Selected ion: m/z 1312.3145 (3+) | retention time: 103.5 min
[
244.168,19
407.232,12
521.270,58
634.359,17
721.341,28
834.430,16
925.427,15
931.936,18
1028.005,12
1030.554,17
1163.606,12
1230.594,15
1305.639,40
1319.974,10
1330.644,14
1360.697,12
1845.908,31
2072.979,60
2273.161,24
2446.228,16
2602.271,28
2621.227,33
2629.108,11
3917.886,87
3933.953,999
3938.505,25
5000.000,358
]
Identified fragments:
* 244.168 = y2
* 407.232 = y3
* 521.270 = y4
* 634.359 = y5
* 721.341 = b6
* 834.430 = b7
* 925.427 = y7
* 931.936 = y15(2+)
* 1028.005 = b19-H2O(2+)
* 1030.554 = b9-H2O
* 1163.606 = b22-H2O(2+)
* 1305.639 = b12
* 2072.979 = y17
* 2273.161 = b21
Best candidate: DYISEIITIAADHFTTAPLLSATC[+57.0215]LYEC[+57.0215]MLNYPK
Assignment confidence: good, 90%
Chemical formula: C177H272N40O55S3
Error: +8.6 ppm
Residues whose order the peaks leave open: D1-I6, T8-D12, H13-A17, P18-L19, L20-S21, A22-E27, C28-M29, P33-K34

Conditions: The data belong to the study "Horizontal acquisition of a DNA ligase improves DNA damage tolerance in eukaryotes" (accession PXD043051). Sample origin: Adineta vaga. Experimental condition: material: whole animal soluble protein extract. Enzyme: trypsin. Analysis was carried out on timsTOF Pro.